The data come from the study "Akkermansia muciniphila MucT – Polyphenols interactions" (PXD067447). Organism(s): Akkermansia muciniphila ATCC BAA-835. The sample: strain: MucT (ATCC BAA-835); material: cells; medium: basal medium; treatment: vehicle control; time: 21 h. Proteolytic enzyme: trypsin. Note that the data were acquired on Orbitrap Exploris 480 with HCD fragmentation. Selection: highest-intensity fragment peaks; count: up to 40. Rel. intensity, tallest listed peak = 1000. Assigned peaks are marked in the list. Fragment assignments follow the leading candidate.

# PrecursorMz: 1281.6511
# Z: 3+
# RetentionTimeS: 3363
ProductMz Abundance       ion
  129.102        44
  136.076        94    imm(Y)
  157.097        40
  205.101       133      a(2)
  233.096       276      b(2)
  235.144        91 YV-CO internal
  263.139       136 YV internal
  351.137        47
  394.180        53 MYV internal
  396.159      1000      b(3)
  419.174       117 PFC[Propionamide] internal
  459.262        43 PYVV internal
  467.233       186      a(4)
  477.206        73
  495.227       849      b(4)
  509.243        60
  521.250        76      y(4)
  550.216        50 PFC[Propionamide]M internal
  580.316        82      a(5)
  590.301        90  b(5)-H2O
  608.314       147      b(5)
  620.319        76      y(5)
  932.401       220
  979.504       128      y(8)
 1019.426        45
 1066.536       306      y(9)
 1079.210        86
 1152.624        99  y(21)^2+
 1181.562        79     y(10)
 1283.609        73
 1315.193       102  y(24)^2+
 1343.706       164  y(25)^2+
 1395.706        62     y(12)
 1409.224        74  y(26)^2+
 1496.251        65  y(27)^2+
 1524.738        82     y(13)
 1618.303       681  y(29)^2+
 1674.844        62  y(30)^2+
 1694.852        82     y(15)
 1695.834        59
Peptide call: TMYVIPFC[Propionamide]MGPLDSPLAKIGIEITDSPYVVTNMR - strong, 90%
Molecular formula: C173H276N40O50S4
Precursor mass error: +3.8 ppm
Matched intensity: 88%
Bonds covered: 17 of 33
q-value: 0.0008
Protein match: Phosphoenolpyruvate carboxykinase [GTP] (pckG, B2URF0)
Residues: 113-146
Protein's organism: Akkermansia muciniphila